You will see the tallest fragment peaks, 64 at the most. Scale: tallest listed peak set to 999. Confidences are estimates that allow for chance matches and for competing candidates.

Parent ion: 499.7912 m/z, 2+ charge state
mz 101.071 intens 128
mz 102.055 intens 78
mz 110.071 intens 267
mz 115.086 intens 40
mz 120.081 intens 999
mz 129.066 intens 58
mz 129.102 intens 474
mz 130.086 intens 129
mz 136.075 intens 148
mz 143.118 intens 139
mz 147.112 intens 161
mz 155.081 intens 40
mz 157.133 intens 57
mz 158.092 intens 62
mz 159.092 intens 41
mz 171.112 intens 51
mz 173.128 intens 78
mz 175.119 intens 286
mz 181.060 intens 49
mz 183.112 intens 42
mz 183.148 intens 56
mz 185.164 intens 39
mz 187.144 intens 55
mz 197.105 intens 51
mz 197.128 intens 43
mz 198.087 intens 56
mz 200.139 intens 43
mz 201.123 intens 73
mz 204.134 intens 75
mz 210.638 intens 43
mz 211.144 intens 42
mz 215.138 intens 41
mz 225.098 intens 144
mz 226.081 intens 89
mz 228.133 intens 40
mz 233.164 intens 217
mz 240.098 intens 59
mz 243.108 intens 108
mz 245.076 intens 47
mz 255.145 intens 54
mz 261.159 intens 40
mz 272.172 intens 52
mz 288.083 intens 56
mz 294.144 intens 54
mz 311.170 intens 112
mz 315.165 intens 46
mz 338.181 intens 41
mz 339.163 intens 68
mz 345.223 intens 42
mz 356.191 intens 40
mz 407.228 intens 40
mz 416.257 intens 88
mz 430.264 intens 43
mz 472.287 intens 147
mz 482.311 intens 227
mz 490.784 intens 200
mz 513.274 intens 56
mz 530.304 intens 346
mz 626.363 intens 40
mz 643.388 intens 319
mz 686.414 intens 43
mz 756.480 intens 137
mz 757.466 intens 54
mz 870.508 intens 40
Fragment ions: a1 (101.07), y1-NH3 (158.09), y1 (175.12), b2-H2O (225.10), b2-NH3 (226.08), b2 (243.11), b3-H2O (338.18), b3-NH3 (339.16), y3 (345.22), b3 (356.19), y4 (416.26), p-H2O++ (490.78), y5-NH3 (513.27), y5 (530.30), y6-NH3 (626.36), y6 (643.39), y8 (870.51)
Best candidate: QNIINAGLR
ID confidence: 99%
Other contenders: n/a
Elemental formula: C42H75N15O13
Calculated mass: 997.5669 Da
Precursor error: +1.0 ppm
Intensity explained: 30%
Residues the ladder does not order: G7-L8

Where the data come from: The sample was digested using trypsin. Spectrometer: Q Exactive HF.